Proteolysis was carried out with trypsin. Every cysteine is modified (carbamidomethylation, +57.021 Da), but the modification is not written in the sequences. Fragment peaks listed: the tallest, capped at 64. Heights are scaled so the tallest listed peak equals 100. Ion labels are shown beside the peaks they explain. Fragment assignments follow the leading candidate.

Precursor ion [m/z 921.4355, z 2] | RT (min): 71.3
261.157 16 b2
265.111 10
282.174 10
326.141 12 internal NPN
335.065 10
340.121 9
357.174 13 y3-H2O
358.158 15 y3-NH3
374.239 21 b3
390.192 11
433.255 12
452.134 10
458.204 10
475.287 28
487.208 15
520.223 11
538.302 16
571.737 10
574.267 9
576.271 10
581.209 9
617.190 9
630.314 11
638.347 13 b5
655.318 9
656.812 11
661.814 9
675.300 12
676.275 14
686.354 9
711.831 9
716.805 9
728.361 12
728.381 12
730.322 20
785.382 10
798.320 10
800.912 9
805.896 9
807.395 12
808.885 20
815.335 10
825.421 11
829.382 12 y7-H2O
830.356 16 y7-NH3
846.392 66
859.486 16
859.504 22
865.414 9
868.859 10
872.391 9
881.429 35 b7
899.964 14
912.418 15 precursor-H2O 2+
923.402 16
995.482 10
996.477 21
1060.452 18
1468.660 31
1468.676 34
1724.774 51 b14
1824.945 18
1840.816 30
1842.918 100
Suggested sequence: FLLYTNENPNNFQEV (prob. 0.85)
Mods: none | Backbone bonds with an ion: 5 of 14 | Protein: Pancreatic triacylglycerol lipase (PNLIP, P16233) | Taxon: Homo sapiens | Termini: one end was not made by the enzyme | Residues the ladder does not order: F1-L2, Y4-T5, N6-E7, N8-E14